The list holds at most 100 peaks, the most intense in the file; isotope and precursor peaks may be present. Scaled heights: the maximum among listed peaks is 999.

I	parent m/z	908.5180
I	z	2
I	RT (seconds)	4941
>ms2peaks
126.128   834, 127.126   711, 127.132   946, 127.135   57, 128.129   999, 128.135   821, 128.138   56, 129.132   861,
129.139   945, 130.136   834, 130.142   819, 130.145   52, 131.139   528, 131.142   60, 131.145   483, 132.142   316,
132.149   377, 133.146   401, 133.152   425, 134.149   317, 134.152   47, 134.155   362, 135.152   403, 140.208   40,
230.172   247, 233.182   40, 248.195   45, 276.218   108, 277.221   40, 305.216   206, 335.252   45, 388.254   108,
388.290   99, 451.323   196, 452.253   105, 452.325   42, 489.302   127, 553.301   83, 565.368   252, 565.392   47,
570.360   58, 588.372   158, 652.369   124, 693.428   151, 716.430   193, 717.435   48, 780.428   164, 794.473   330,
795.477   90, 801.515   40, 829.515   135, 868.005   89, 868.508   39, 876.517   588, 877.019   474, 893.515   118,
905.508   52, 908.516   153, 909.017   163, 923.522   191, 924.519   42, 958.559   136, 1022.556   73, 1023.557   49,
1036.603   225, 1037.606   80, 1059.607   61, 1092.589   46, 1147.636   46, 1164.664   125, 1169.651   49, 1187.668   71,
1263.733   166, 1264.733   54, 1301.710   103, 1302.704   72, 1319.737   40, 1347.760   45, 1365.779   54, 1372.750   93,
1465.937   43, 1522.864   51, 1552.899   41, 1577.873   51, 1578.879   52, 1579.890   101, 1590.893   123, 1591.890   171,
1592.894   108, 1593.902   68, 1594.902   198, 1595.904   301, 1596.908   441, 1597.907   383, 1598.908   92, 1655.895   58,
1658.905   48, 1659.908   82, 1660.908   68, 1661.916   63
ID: [+304.2071]-M[+15.9949]TVQLETQNK[+304.2071]
How sure: 99%
Modifications: a TMTpro tag on the N-terminus, oxidation on M1 and a TMTpro tag on K10; Theoretical neutral mass: 1815.0057 Da; Matched intensity: 82%; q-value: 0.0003; From protein: Biliverdin reductase A (Blvra, Q9CY64); Location: 200-209; Organism: Mus musculus; Neutral mass: 1815.021 Da; Residues the ladder does not order: none
Ions assigned: 126.128 (tag reporter) | 127.126 (tag reporter) | 127.132 (tag reporter) | 127.135 (tag reporter) | 128.129 (tag reporter) | 128.135 (tag reporter) | 128.138 (tag reporter) | 129.132 (tag reporter) | 129.139 (tag reporter) | 130.136 (tag reporter) | 130.142 (tag reporter) | 130.145 (tag reporter) | 131.139 (tag reporter) | 131.142 (tag reporter) | 131.145 (tag reporter) | 132.142 (tag reporter) | 132.149 (tag reporter) | 133.146 (tag reporter) | 133.152 (tag reporter) | 134.149 (tag reporter) | 134.152 (tag reporter) | 134.155 (tag reporter) | 135.152 (tag reporter) | 305.216 (intact tag) | 451.323 (y1) | 452.253 (b1) | 452.325 (y1+i) | 489.302 (b2-CH4SO) | 553.301 (b2) | 565.368 (y2) | 588.372 (b3-CH4SO) | 652.369 (b3) | 693.428 (y3) | 716.430 (b4-CH4SO) | 717.435 (b4-CH4SO+i) | 780.428 (b4) | 794.473 (y4) | 795.477 (y4+i) | 829.515 (b5-CH4SO) | 876.517 (parent-CH4SO^2) | 877.019 (parent-CH4SO^2+i) | 893.515 (b5) | 905.508 (y5-H2O) | 908.516 (parent^2) | 909.017 (parent^2+i) | 923.522 (y5) | 924.519 (y5+i) | 958.559 (b6-CH4SO) | 1022.556 (b6) | 1023.557 (b6+i) | 1036.603 (y6) | 1037.606 (y6+i) | 1059.607 (b7-CH4SO) | 1147.636 (y7-NH3) | 1164.664 (y7) | 1187.668 (b8-CH4SO) | 1263.733 (y8) | 1264.733 (y8+i) | 1301.710 (b9-CH4SO) | 1302.704 (b9-CH4SO+i) | 1347.760 (y9-NH3)

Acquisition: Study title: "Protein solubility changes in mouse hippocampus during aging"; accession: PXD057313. Origin (species): Mus musculus. Experimental condition: run type: fraction series; material: hippocampus; fraction: 1. Peptides were produced with trypsin as the protease. Run on Orbitrap Exploris 480, fragmented with HCD.